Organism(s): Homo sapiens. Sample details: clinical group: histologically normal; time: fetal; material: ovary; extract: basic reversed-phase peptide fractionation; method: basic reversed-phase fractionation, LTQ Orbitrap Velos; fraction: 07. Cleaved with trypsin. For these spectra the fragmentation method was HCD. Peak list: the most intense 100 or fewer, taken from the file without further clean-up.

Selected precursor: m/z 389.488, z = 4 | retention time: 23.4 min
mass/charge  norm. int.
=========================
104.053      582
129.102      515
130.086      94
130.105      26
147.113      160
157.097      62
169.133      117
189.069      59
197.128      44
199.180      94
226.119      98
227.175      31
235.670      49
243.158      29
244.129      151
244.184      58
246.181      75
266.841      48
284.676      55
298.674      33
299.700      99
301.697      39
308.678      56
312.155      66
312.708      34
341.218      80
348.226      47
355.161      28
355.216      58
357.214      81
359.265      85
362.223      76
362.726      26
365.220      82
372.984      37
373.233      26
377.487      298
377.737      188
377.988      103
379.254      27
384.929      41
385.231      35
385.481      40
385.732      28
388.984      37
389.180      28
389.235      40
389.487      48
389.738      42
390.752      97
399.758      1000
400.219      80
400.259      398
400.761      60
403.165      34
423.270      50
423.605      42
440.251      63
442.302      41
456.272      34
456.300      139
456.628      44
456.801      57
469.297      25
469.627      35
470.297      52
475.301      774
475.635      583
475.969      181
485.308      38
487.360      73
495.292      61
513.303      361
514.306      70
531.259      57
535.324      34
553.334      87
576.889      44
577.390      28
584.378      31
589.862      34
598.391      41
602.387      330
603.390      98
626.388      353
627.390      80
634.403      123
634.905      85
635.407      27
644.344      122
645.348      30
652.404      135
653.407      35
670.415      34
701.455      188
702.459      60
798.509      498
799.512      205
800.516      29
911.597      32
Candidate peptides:
1. MGVDKIIPVDKLVK, probability 0.99
PTMs: none | Bond coverage: 13 of 13 | From protein: Microtubule-associated protein RP/EB family member 1 (MAPRE1, Q15691) | Taxon: Homo sapiens | Measured neutral mass: 1553.923 Da
Peak identities: y7++ at 399.758, y13+++ at 475.301, y13+++ M+1 at 475.635, Imm-M at 104.053, y1-H2O at 129.102, y7 at 798.509, y7++ M+1 at 400.259, y5 at 602.387, y7 M+1 at 799.512, y6 at 701.455, y13+++ M+2 at 475.969, y1 at 147.113, int. DK at 244.129, y8++ at 456.300, int. PVDKLV at 652.404, y11++ at 634.403, b6 at 644.344, int. PV-CO at 169.133, y5 M+1 at 603.390, int. II-CO at 199.180, y1-NH3 at 130.086, int. PVDKL at 553.334, y3 at 359.265, y11++ M+1 at 634.905, int. DKI at 357.214, int. GVDK at 400.219, y2 at 246.181, y4 at 487.360, int. PVD at 312.155, int. PVDK at 440.251, int. GV at 157.097, y7++ M+2 at 400.761, y6 M+1 at 702.459, b2 at 189.069, y4++ at 244.184, b5 at 531.259, y8++ M+1 at 456.801, int. DKII at 470.297, y11+++ at 423.270, y4-NH3++ at 235.670, y7+++ at 266.841, prec++++ at 389.487, int. PV at 197.128, y10++ at 576.889, y11+++ M+1 at 423.605, prec++++ M+1 at 389.738, y10+++ at 384.929, prec-NH3++++ M+1 at 385.481, y5++ at 301.697, prec-NH3++++ at 385.231, int. PVDKLV M+1 at 653.407, b4 at 403.165, y8 at 911.597, y5-H2O at 584.378, int. II at 227.175, b6 M+1 at 645.348, y7 M+2 at 800.516, prec-NH3++++ M+2 at 385.732, y10++ M+1 at 577.390, y11++ M+2 at 635.407, y1-H2O M+1 at 130.105